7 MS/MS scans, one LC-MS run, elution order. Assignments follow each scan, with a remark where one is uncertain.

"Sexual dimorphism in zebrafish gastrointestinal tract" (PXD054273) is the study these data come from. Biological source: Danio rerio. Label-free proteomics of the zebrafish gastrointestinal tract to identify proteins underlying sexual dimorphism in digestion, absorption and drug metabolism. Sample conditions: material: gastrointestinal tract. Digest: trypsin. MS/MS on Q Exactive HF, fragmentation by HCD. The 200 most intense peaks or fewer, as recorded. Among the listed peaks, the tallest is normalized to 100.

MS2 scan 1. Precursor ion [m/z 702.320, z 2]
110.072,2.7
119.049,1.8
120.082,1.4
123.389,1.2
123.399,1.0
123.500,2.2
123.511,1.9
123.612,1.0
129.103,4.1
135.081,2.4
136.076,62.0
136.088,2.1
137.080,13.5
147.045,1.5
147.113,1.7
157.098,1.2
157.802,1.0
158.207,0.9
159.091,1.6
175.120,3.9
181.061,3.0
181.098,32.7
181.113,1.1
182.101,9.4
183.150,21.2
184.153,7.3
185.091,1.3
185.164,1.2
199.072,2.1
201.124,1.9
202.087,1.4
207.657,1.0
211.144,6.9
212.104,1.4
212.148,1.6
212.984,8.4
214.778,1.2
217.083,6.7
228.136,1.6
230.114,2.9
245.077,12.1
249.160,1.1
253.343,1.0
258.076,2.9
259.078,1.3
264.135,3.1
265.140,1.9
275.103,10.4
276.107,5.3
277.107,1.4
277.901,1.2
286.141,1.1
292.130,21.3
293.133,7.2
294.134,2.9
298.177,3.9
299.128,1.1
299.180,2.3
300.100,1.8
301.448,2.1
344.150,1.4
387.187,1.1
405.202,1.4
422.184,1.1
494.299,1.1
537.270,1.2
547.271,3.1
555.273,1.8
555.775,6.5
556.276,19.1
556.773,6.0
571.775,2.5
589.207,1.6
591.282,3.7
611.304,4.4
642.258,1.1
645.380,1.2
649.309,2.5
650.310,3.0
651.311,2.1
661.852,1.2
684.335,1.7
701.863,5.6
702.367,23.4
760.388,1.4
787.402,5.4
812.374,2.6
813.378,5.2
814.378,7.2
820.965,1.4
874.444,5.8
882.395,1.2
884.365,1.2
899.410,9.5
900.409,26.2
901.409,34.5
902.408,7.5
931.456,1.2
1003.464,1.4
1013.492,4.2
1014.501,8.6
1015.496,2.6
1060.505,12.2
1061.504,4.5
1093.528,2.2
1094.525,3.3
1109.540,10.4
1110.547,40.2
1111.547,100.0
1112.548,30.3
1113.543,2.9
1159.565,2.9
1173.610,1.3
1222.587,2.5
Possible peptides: {"N(+0.98)EVGESPVWEEK": "90%"}
Modified residues: deamidation on N1 | Share of listed intensity explained: 10% | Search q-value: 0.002
Matched peaks: 129.10 y1-H2O, 147.11 y1, 159.09 imm W, 217.08 a2, 245.08 b2, 344.15 b3, 387.19 y3-H2O, 405.20 y3, 571.78 y10-NH3(2+), 591.28 y4, 787.40 y6, 813.38 b8, 874.44 y7, 1003.46 y8, 1060.51 y9, 1061.50 y9 iso1, 1159.57 y10

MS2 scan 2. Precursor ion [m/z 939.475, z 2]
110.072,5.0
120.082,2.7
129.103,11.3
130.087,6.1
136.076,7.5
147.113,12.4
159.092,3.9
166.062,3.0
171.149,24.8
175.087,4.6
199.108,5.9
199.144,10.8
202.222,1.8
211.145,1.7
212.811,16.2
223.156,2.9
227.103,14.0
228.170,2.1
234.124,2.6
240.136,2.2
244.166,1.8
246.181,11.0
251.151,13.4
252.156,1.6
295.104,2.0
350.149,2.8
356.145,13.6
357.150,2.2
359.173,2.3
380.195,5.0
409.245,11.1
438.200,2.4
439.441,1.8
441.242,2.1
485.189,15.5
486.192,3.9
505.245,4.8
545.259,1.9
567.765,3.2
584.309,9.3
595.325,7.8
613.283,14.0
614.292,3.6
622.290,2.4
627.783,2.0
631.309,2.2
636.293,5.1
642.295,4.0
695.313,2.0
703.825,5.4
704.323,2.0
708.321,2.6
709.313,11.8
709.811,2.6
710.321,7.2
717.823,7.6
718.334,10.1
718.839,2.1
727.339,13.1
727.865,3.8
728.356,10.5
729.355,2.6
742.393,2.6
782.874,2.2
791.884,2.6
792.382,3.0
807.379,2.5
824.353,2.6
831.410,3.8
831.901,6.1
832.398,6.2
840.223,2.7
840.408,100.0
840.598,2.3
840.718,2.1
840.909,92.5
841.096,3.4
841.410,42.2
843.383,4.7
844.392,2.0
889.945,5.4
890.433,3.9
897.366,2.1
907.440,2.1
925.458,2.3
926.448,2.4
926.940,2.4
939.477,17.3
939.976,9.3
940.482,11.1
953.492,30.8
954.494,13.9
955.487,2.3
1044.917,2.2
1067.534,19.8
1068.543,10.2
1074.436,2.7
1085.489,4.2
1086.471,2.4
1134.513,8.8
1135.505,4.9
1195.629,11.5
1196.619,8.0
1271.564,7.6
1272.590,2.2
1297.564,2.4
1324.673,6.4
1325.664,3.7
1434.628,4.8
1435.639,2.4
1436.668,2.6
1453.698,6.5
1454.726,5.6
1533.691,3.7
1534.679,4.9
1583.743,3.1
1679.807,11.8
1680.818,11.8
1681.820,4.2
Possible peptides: {"VVPEEEKNPNFWYVK": "99%"}
Modified residues: none | Share of listed intensity explained: 67% | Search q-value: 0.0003 | Peptide ends: one end was not made by the enzyme
Matched peaks: 120.08 imm F, 129.10 y1-H2O, 130.09 y1-NH3, 136.08 imm Y, 147.11 y1, 159.09 imm W, 171.15 a2, 199.11 internal PE-CO, 199.14 b2, 227.10 internal PE, 228.17 y2-H2O, 246.18 y2, 350.15 internal WY, 356.15 internal PEE, 357.15 internal PEE iso1, 359.17 internal PNF, 409.25 y3, 485.19 internal PEEE, 486.19 internal PEEE iso1, 595.33 y4, 613.28 internal PEEEK, 614.29 internal PEEEK iso1, 742.39 y5, 782.87 y12-H2O(2+), 791.88 y12(2+), 792.38 y12(2+) iso1, 807.38 internal PNFWYV, 831.41 y13-H2O(2+), 831.90 y13-NH3(2+), 832.40 y13-NH3(2+) iso1, 840.41 y13(2+), 840.91 y13(2+) iso1, 841.41 y13(2+) iso2, 889.95 y14(2+), 925.46 b8, 939.48 precursor(2+), 939.98 precursor(2+) iso1, 940.48 precursor(2+) iso2, 953.49 y7, 954.49 y7 iso1, 1067.53 y8, 1068.54 y8 iso1, 1195.63 y9, 1324.67 y10, 1679.81 y13, 1680.82 y13 iso1, 1681.82 y13 iso2

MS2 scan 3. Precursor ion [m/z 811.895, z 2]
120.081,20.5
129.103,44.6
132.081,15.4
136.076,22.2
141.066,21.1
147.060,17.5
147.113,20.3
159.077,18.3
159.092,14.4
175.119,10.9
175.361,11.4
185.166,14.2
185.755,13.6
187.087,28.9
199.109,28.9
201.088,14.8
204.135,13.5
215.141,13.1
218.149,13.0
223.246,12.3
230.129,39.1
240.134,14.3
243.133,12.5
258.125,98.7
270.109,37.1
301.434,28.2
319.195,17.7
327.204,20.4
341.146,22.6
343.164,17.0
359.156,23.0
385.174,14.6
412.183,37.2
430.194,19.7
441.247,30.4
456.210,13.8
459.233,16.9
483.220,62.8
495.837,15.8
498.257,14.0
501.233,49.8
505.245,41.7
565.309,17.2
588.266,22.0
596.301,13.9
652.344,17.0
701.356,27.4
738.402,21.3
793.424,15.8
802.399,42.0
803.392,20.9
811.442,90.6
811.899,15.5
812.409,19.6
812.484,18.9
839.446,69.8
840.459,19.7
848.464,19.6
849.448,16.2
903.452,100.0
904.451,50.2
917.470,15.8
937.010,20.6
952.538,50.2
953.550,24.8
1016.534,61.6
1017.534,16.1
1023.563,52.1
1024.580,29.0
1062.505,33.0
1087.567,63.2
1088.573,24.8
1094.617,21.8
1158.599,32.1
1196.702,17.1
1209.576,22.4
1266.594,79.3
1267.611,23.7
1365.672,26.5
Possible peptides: {"AWVGFD(+57.02)NQESITAK": "35%", "AWVGFDNQE(+57.02)SITAK": "35%"}
The doubt is over which residue is modified.
Matched peaks under the best match: 120.08 imm F, 129.10 y1-H2O, 147.11 y1, 159.09 imm W, 218.15 y2, 230.13 a2, 258.13 b2, 319.20 y3, 803.39 precursor-NH3(2+), 811.90 precursor(2+), 1062.51 y9, 1209.58 y10, 1266.59 y11, 1365.67 y12

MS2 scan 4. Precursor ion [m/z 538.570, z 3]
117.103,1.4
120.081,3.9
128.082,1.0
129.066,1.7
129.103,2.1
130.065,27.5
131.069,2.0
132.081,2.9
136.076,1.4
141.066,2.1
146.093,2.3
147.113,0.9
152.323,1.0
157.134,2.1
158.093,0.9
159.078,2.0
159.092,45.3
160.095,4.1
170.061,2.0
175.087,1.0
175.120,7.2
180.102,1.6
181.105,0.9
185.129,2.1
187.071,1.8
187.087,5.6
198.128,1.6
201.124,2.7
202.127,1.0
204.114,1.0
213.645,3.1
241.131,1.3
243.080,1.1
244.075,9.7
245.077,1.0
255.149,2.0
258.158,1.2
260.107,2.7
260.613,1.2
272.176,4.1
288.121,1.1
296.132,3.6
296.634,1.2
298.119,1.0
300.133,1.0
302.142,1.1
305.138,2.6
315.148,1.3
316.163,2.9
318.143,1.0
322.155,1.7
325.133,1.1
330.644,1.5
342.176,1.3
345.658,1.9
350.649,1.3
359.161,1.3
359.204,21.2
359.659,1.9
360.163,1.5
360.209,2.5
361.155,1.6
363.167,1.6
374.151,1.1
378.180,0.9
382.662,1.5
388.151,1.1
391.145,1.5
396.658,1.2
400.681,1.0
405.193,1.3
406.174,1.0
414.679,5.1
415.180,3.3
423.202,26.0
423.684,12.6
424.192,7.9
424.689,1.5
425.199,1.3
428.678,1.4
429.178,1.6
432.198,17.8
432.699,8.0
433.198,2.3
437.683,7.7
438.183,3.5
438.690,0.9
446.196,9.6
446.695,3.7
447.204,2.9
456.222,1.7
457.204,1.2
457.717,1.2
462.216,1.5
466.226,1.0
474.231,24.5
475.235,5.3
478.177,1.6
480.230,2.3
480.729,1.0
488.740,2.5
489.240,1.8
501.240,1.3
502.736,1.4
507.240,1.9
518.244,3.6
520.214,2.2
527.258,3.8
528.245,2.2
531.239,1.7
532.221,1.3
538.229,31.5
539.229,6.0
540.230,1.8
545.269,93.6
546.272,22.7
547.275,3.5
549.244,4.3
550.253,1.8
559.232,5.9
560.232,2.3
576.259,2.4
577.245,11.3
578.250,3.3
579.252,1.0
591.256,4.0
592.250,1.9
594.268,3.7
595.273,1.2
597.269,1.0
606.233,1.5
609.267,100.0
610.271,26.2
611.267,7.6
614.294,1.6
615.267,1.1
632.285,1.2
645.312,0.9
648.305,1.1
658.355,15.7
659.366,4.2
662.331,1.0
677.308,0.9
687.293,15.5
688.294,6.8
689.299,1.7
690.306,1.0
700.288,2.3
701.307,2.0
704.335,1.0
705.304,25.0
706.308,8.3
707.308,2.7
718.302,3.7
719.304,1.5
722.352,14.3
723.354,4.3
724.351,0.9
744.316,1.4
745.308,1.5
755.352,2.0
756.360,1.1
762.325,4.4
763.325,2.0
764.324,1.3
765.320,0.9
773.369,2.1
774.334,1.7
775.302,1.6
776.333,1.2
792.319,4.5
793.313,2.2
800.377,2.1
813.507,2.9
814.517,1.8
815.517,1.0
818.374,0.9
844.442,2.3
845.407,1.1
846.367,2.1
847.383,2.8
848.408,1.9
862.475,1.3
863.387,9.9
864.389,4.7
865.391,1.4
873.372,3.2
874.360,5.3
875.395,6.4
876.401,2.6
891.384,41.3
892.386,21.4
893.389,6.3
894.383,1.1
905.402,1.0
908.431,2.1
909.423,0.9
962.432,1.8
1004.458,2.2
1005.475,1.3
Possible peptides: unidentified

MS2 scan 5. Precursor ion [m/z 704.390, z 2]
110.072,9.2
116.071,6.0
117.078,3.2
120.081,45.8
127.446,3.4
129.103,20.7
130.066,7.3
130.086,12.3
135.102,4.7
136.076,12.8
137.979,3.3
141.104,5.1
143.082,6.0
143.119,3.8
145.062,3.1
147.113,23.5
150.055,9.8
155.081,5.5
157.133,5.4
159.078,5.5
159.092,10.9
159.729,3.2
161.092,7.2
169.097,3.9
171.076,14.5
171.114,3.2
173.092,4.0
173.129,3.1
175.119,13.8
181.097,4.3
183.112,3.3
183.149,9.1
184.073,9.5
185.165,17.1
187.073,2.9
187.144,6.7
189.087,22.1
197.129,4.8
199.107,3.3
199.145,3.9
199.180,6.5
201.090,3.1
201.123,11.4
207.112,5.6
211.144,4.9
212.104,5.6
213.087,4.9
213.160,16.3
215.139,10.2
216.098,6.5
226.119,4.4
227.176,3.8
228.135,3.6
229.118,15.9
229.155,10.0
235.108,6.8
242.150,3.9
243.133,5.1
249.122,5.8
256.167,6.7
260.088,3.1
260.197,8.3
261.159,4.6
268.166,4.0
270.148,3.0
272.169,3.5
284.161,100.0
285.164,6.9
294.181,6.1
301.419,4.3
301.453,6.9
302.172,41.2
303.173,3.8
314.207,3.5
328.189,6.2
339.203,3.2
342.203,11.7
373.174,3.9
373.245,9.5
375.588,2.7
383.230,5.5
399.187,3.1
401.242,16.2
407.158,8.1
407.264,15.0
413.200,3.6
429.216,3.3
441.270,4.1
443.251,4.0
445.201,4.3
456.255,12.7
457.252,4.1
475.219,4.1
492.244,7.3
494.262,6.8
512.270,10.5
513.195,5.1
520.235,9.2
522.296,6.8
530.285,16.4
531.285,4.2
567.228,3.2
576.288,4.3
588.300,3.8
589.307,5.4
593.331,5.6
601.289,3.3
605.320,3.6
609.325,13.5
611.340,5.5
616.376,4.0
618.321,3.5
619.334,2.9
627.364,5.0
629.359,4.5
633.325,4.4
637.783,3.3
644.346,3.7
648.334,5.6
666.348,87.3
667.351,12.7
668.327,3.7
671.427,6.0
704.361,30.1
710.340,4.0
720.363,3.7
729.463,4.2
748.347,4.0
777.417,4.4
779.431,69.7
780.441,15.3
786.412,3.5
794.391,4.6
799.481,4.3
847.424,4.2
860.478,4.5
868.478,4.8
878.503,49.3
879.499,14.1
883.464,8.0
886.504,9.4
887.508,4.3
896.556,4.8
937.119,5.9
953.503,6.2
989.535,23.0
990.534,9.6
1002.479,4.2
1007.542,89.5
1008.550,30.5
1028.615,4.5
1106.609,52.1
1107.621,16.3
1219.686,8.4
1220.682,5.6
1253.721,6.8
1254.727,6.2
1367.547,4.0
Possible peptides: {"STLVEVLGSDFLK": "99%"}
Modified residues: none | Share of listed intensity explained: 66% | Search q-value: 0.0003 | Peptide ends: one end was not made by the enzyme
Matched peaks: 120.08 imm F, 129.10 y1-H2O, 130.09 y1-NH3, 143.12 internal LG-CO, 145.06 internal GS, 147.11 y1, 161.09 a2, 171.08 b2-H2O, 171.11 internal LG, 185.17 internal LV-CO, 187.14 internal TL-CO, 189.09 b2, 197.13 internal TL-H2O, 201.12 internal VE-CO, 213.16 internal LV, 215.14 internal TL, 229.12 internal VE, 260.09 internal GSD, 260.20 y2, 261.16 internal FL, 284.16 b3-H2O, 285.16 b3-H2O iso1, 302.17 b3, 303.17 b3 iso1, 314.21 internal TLV, 328.19 internal VEV, 342.20 internal LVE, 373.17 internal LGSD, 373.25 a4, 383.23 b4-H2O, 401.24 b4, 407.16 internal GSDF, 407.26 y3, 441.27 internal LVEV, 443.25 internal TLVE, 512.27 b5-H2O, 522.30 y4, 530.29 b5, 531.29 b5 iso1, 609.33 y5, 611.34 b6-H2O, 629.36 b6, 648.33 y6-H2O, 666.35 y6, 667.35 y6 iso1, 779.43 y7, 780.44 y7 iso1, 860.48 y8-H2O, 868.48 b9-H2O, 878.50 y8, 879.50 y8 iso1, 989.54 y9-H2O, 990.53 y9-H2O iso1, 1007.54 y9, 1008.55 y9 iso1, 1106.61 y10, 1107.62 y10 iso1, 1219.69 y11, 1220.68 y11 iso1

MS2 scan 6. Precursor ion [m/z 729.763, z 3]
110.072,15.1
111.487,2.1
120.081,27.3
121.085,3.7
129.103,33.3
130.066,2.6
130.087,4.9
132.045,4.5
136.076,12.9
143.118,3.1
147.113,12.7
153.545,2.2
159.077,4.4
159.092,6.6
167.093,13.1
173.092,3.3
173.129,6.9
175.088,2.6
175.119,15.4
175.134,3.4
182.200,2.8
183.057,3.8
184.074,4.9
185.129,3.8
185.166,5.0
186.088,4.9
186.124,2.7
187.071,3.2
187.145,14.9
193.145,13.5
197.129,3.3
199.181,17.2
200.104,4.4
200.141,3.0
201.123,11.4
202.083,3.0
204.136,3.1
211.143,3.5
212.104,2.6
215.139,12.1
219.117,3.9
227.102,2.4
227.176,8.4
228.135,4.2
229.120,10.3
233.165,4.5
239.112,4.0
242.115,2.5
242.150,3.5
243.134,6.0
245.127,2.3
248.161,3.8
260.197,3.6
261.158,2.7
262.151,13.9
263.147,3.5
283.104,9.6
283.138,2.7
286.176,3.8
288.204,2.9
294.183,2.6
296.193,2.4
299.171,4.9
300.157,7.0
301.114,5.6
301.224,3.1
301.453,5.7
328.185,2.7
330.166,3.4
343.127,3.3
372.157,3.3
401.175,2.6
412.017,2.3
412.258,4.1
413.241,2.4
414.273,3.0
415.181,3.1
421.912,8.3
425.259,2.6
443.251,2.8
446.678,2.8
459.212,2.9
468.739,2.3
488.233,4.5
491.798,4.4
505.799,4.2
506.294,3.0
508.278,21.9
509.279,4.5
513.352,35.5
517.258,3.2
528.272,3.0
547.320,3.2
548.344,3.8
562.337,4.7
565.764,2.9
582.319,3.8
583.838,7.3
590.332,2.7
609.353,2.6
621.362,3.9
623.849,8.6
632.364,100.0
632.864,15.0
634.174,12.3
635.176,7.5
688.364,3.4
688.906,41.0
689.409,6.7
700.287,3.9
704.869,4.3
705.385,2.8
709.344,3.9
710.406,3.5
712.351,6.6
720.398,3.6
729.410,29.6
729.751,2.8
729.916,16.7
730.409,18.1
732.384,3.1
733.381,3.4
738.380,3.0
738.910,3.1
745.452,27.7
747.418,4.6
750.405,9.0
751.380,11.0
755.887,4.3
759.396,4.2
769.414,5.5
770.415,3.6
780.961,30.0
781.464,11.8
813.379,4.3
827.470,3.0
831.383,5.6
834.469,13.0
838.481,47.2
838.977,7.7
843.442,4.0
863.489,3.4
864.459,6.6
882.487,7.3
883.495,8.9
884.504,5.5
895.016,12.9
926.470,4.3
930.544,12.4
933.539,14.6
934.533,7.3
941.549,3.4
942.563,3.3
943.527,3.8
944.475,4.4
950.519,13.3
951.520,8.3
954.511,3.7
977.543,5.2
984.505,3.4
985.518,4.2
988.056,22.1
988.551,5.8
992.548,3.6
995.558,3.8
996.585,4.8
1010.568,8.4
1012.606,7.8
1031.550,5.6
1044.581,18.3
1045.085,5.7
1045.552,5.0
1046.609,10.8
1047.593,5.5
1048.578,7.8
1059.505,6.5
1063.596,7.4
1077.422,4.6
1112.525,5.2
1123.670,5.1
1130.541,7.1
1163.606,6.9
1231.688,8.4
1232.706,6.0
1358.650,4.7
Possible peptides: {"KTALKPEEILLSIEIPYTK via the M+1 peak": "90%"}
Modified residues: none | Share of listed intensity explained: 11% | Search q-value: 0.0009
Matched peaks: 129.10 y1-H2O, 130.09 y1-NH3, 136.08 imm Y, 147.11 y1, 248.16 y2, 414.27 b4, 505.80 b9(2+), 508.28 y4, 509.28 y4 iso1, 562.34 b10(2+), 621.36 y5, 732.38 y6-H2O, 733.38 y6-NH3, 750.41 y6, 863.49 y7, 950.52 y8, 951.52 y8 iso1, 1063.60 y9, 1123.67 b10

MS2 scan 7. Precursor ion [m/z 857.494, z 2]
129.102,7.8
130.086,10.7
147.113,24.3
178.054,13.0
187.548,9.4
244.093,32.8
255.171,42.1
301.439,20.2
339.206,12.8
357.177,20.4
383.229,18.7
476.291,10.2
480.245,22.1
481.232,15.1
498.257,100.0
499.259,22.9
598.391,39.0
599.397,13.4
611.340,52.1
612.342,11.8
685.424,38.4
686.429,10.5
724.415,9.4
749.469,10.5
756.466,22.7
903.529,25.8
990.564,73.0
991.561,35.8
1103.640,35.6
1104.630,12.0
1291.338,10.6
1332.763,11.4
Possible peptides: {"(+27.99)-LLQDLLSFASPQLLK": "85%"}
Modified residues: formylation on the N-terminus | Share of listed intensity explained: 86% | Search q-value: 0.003
Matched peaks: 129.10 y1-H2O, 130.09 y1-NH3, 147.11 y1, 244.09 internal QD, 255.17 b2, 357.18 internal LQD, 383.23 b3, 480.25 b4-H2O, 481.23 b4-NH3, 498.26 b4, 499.26 b4 iso1, 598.39 y5, 599.40 y5 iso1, 611.34 b5, 612.34 b5 iso1, 685.42 y6, 686.43 y6 iso1, 724.42 b6, 756.47 y7, 903.53 y8, 990.56 y9, 991.56 y9 iso1, 1103.64 y10